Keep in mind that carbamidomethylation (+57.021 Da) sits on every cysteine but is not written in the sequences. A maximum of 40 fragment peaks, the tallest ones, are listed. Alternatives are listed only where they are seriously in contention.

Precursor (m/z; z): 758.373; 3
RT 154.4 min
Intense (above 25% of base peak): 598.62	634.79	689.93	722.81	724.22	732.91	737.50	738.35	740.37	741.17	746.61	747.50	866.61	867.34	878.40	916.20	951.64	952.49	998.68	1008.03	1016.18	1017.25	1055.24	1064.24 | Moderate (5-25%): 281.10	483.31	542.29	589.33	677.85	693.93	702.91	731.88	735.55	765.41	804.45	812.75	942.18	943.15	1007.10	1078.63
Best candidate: ELEAVCQDVLSLLDNYLIK with a calcium ion in place of two protons (+37.947 Da); the site is not settled
Certainty: 0.40
Also possible: n/a
Precursor neutral mass: 2272.097 Da
Ion assignments:
542.29 → b_5
589.33 → b_10-H2O++
598.62 → b_10++
722.81 → y_12++
765.41 → y_6
812.75 → b_14++
866.61 → y_14++
878.40 → y_7
916.20 → y_15++
951.64 → y_16++
998.68 → b_17-H2O++
1016.18 → y_17++
1055.24 → b_18-H2O++
1078.63 → y_9

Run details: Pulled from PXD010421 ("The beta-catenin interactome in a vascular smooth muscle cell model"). Source organism: Rattus norvegicus. Recorded for this sample: strain: A10 (ATCC CRL-1476); material: aortic vascular smooth muscle cells; medium: high glucose DMEM with 10% fetal bovine serum; treatment: rabbit serum control pull-down; extract: immunoprecipitate eluate. The proteins had been digested by trypsin. Tandem mass spectra were obtained on LTQ Orbitrap Elite by means of CID fragmentation. MS2 resolution: low (0.5 m/z tolerance).